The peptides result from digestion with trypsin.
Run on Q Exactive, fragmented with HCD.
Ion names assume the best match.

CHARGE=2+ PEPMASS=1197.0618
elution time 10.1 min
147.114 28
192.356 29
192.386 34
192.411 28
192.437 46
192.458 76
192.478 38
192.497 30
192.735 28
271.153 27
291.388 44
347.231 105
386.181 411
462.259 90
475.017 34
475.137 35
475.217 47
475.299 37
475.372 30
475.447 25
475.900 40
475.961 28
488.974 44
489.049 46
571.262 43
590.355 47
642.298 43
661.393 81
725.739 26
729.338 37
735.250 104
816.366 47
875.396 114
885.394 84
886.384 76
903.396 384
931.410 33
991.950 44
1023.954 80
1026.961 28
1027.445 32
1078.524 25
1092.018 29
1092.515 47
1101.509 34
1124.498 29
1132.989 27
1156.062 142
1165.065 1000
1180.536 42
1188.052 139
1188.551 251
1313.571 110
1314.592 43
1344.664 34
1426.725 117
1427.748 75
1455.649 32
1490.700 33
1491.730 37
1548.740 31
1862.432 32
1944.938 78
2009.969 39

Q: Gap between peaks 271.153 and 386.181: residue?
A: The distance between the peaks is 115.028, which fits the residue mass of aspartate (D), 115.027.

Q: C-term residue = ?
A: That is lysine (K).

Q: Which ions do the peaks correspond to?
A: {"y_1 +K": 147.114, "y_3 +SI": 347.231, "y_4 +D": 462.259, "y_5 +K": 590.355, "y_6 +A": 661.393, "b_2 +RN": 271.153, "b_3 +D": 386.181, "b_5 +GQ": 571.262, "b_6 +A": 642.298, "b_7 +S": 729.338, "b_8 +S": 816.366, "b_9 +S": 903.396, "b_13": 1313.571, "b_20²⁺": 1023.954, "y_14-CH4SO": 1426.725, "b_9-H2O": 885.394, "prec-CH4SO²⁺": 1165.065, "prec-H2O²⁺": 1188.052, "prec-NH3²⁺": 1188.551}

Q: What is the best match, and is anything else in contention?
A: {"RNDGQASSSPPSESM(+15.99)GQAKDSIK": 0.99}